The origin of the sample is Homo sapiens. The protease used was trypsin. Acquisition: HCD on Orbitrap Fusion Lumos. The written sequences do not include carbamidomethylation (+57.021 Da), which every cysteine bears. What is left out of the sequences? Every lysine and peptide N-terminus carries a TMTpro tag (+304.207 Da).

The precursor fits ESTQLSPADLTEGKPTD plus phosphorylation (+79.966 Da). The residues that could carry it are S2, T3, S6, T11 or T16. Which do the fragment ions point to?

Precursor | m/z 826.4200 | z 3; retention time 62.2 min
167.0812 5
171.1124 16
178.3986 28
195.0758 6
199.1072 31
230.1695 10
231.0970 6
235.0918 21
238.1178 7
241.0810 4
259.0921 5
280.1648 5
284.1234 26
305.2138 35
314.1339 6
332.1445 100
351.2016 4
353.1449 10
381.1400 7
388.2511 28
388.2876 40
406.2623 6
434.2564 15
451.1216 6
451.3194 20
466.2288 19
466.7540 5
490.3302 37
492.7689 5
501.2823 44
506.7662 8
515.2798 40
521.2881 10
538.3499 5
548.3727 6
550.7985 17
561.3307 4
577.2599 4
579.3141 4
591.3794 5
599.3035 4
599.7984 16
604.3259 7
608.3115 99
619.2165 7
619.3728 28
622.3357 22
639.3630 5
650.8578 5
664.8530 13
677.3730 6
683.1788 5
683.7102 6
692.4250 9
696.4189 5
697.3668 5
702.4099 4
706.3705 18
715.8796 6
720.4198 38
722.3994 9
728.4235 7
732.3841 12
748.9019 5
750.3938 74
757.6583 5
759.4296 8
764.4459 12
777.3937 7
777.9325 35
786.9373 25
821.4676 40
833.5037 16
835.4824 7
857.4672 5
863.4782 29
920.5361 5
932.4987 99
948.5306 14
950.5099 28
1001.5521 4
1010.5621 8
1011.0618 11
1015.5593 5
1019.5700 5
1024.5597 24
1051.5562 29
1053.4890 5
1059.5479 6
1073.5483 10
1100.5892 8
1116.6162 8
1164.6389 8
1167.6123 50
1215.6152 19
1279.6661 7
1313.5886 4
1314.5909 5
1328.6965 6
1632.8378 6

With the modification on S6 there is a fit to b3 at 622.3357, b4 at 750.3938 and b5 at 863.4782; with it on T3 there is not. What is seen for b3 at 622.3357, b4 at 750.3938 and b5 at 863.4782 fits S6 and does not fit S2. Take y7 at 1051.5562, y8 at 1164.6389 and y9 at 1279.6661: this evidence fits S6 and not T11. It sits on S6: ESTQLS[Phospho]PADLTEGKPTD.

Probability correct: 90%
Peaks accounted for: 235.09 is y2 | 284.12 is internal PAD | 305.21 is tag ion | 314.13 is y3-H2O | 332.14 is y3 | 406.26 is a1 | 434.26 is b1 | 451.12 is internal S[Phospho]PAD | 466.75 is y6-H2O^2 | 521.29 is b2 | 604.33 is b3-H2O | 619.37 is internal EGK | 622.34 is b3 | 720.42 is internal TEGK | 722.40 is a4 | 732.38 is b4-H2O | 750.39 is b4 | 764.45 is y4 | 821.47 is y5 | 835.48 is a5 | 863.48 is b5 | 932.50 is b6-H3PO4 | 950.51 is y6 | 1024.56 is b14-H3PO4^2 | 1051.56 is y7 | 1073.55 is b14^2 | 1100.59 is b8-H3PO4 | 1164.64 is y8 | 1215.62 is b9-H3PO4 | 1279.67 is y9 | 1313.59 is b9 | 1314.59 is b9+i | 1328.70 is b10-H3PO4